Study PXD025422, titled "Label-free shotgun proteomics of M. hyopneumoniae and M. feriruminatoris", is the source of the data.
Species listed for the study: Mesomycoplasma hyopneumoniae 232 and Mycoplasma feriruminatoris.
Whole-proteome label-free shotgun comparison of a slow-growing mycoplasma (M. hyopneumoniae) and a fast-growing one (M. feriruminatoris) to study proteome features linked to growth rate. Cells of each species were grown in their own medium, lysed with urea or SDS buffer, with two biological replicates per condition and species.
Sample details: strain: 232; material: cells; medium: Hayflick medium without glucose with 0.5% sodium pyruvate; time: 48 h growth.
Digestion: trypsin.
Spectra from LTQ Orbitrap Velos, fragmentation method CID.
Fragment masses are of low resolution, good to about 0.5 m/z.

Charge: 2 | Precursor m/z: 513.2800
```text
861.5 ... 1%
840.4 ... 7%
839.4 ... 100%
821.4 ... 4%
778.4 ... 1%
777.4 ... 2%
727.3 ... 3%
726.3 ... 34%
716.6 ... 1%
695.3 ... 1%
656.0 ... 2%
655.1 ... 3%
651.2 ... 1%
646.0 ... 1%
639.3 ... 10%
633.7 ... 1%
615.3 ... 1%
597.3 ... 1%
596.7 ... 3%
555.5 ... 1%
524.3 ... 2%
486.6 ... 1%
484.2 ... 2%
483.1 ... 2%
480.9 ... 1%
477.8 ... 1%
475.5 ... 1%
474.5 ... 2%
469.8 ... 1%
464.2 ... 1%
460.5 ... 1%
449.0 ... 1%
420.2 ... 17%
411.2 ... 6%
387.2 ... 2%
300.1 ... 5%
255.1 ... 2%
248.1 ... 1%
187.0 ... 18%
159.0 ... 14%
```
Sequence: SVLSDLYTK
Estimated confidence: 99%
Elemental formula: C46H76N10O16
Mass error: +1.3 ppm
Explained intensity: 84%
Cleavages seen: 4 of 8
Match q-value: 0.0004
Taxon: Mesomycoplasma hyopneumoniae
Fragment annotation:
839.4: y7
726.3: y6
187.0: b2
420.2: y7²⁺
159.0: a2
639.3: y5
840.4: y7+i
411.2: y3
300.1: b3
821.4: y7-H2O
727.3: y6+i